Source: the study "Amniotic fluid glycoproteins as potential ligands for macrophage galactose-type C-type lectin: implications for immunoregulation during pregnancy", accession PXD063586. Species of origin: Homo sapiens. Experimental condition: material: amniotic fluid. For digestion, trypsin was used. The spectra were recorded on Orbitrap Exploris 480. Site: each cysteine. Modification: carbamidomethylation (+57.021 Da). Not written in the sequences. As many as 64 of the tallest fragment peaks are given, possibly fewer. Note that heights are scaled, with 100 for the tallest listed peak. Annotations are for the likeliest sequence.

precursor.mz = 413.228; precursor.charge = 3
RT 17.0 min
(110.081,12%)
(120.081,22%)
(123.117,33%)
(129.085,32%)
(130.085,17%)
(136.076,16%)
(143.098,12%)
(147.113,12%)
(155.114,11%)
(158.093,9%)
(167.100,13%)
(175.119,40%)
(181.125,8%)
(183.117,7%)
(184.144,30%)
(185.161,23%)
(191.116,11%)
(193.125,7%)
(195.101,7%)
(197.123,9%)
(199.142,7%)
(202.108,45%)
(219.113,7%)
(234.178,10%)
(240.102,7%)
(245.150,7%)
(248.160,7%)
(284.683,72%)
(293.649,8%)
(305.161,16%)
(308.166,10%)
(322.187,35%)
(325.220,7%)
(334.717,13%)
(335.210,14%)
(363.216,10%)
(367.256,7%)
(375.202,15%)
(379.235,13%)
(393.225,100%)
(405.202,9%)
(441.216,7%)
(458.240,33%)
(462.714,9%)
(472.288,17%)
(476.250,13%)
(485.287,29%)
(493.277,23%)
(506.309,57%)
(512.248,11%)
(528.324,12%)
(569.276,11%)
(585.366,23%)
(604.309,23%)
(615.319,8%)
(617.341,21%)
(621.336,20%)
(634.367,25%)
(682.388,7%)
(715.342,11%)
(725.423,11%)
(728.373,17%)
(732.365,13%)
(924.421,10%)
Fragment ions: 175.119 (y1) | 322.187 (y2) | 393.225 (y3) | 506.309 (y4) | 634.367 (y5) | 375.202 (b3) | 476.250 (b4) | 604.309 (b5) | 732.365 (b6) | 158.093 (y1-NH3) | 305.161 (y2-NH3) | 617.341 (y5-NH3) | 458.240 (b4-H2O) | 293.649 (b5-H2O^2) | 715.342 (b6-NH3) | 184.144 (a2) | 191.116 (internal-AF-CO) | 219.113 (internal-AF) | 120.081 (imm. F) | 136.076 (imm. Y)
Ranking:
* (+26)-KGYTQQLAFR - probable
Monoisotopic mass: 1236.6615 Da
Backbone bonds with an ion: 7 of 9
Order not shown by the fragments: K1-Y3